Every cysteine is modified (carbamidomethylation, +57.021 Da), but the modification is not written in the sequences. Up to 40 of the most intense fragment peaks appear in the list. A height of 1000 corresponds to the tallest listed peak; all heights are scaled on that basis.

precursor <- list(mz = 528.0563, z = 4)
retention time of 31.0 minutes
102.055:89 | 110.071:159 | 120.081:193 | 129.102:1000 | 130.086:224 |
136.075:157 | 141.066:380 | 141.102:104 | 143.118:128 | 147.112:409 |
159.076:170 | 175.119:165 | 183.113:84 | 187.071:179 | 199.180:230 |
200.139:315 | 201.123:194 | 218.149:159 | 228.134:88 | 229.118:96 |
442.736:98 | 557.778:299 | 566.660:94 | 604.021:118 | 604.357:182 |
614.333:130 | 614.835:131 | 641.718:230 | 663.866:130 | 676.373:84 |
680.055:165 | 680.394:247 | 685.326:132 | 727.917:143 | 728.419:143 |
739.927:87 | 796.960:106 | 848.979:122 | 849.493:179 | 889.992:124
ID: ADLINKKVGIRETPENLAK - 99%
Mods: none; Calculated monoisotopic mass: 2108.1954 Da; Precursor mass error: +0.4 ppm; Share of listed intensity explained: 62%; Bond coverage: 10 of 18; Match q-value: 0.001; Source protein: Phenylalanine--tRNA ligase beta subunit (FARSB, Q9NSD9); Protein positions: 311-329; Taxon: Homo sapiens; Neutral mass: 2108.196 Da; Order not fixed by the main ion series: N5-K6, G9-N16
Fragment assignments: y1-H2O 129.10 | y1 147.11 | y2-H2O 200.14 | y18+++ isotope 680.39 | y17+++ 641.72 | y1-NH3 130.09 | y2-NH3 201.12 | y16+++ isotope 604.36 | b2 187.07 | a2 159.08 | y18+++ 680.06 | y2 218.15 | y13++ 727.92 | y13++ isotope 728.42 | y11++ isotope 614.84 | y11++ 614.33 | y12++ 663.87 | b16++ 889.99 | y15++ 848.98 | y16+++ 604.02 | immonium E 102.06

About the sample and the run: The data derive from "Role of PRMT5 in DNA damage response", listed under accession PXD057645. This sample is of Homo sapiens origin. Experimental condition: treatment: untreated. Digestion protease: trypsin. Acquisition: HCD on Orbitrap Exploris 240.